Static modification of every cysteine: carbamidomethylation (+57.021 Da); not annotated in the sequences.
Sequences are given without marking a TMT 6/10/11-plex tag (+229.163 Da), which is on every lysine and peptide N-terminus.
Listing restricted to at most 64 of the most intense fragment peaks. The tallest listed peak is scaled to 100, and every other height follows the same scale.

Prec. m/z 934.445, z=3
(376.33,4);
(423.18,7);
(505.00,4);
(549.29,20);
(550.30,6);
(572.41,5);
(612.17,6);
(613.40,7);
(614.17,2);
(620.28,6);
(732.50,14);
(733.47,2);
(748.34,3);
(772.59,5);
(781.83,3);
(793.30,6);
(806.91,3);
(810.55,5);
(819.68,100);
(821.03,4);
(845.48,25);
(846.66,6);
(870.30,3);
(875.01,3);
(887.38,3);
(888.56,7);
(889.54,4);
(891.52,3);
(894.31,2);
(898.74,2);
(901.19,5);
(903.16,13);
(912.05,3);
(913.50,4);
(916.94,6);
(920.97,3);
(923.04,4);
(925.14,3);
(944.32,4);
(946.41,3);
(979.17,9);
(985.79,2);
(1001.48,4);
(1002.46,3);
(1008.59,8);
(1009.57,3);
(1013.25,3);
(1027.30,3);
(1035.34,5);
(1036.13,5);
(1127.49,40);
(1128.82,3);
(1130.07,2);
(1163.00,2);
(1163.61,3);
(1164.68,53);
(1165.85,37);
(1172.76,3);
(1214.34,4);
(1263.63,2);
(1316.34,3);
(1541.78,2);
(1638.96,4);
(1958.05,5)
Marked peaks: 549.29 (y5+); 620.28 (y6+); 748.34 (y7+); 845.48 (y8+); 1008.59 (y9+); 505.00 (y9++); 819.68 (y15++); 901.19 (y16++); 613.40 (b3+); 1001.48 (b7+); 1164.68 (b8+); 772.59 (b12++); 979.17 (b15++); 1127.49 (b18++); 810.55 (y15-H2O++); 806.91 (b13-H2O++); 888.56 (b14-H2O++); 550.30 (y5+ isotope); 846.66 (y8+ isotope); 1002.46 (b7+ isotope); 1009.57 (y9+ isotope); 1165.85 (b8+ isotope)
Leading candidate: YGYPAYGYPPQGSYYPQAPYGGR (high)
Modified residues: only the fixed ones | Theoretical neutral mass: 2800.3125 Da | Explained intensity: 68% | Source protein: Glycine-rich RNA binding protein (PAPYR_9071, A0ABQ8U990) | Protein positions: 405-427 | Peptide ends: one end was not made by the enzyme | Residues the ladder does not order: Y1-Y3, P4-G7, P9-G12, S13-Y14, P19-R23

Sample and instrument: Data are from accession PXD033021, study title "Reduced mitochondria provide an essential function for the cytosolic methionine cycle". The sample was taken from Paratrimastix pyriformis. Experimental condition: material: cells; tmt channels: differential centrifugation subcellular fractions (LOPIT). The digestion used trypsin. Spectra were recorded on Orbitrap Fusion using CID fragmentation. Fragments were measured at unit resolution, so match them within 0.5 m/z.